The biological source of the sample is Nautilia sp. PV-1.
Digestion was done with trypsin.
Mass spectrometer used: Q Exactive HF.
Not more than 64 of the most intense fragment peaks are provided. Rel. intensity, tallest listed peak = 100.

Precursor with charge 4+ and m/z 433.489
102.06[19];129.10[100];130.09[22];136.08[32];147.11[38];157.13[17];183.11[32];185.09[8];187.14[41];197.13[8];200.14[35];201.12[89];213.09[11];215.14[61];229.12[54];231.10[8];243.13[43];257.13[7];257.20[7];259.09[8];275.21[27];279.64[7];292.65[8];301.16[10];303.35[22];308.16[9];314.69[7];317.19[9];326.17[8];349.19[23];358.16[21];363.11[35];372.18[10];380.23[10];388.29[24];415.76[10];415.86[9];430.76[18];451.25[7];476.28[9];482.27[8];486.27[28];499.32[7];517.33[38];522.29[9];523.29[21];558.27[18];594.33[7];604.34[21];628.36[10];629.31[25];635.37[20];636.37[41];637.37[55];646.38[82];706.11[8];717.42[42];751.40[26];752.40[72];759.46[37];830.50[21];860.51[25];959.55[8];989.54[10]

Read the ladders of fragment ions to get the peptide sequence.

Given a precursor m/z of 433.489 and a charge of 4+, the neutral mass equals 1729.927 Da.

y series, reading in from the C-terminus, initial value water plus a proton (19.018):
y1 147.11: +128.09 = K
y2 275.21: +128.10 = K
y3 388.29: +113.08 = L/I
y4 517.33: +129.04 = E
y5 646.38: +129.05 = E
y6 759.46: +113.08 = L/I
y7 860.51: +101.05 = T
y8 989.54: +129.03 = E
How far from the last y ion to MH+? 741.39 = a stretch of undetermined residues

b ladder from the N-terminus, baseline proton = 1.007:
b2 200.14: +199.13 = a gap that may be A + K (this step gives no order)
b? 558.27: +358.13 = a stretch of undetermined residues
b? 629.31: +71.04 = A

b 629.31 plus y 989.54 differs from the neutral mass plus two protons by 113.09 = L/I

So far the sequence reads [199.13 Da][358.13 Da]ALETLEELKK, with masses in place of the unread parts. Read L as L or I.

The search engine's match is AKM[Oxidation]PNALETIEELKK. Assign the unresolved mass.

Gap 199.13 -> AK (199.132)
Gap 358.13 -> M[Oxidation]PN (358.131)
The whole peptide comes to 1729.928 Da, against 1729.927 measured.

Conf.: confident
Fragment assignments: 102.06 = imm E; 129.10 = y1-H2O; 130.09 = y1-NH3; 147.11 = y1; 183.11 = b2-NH3; 200.14 = b2; 257.20 = y2-H2O; 275.21 = y2; 279.64 = b5++; 314.69 = y5-H2O++; 372.18 = int IEE; 380.23 = y6++; 388.29 = y3; 430.76 = y7++; 486.27 = y8-H2O++; 499.32 = y4-H2O; 517.33 = y4; 558.27 = b5; 628.36 = y5-H2O; 629.31 = b6; 646.38 = y5; 759.46 = y6; 860.51 = y7; 989.54 = y8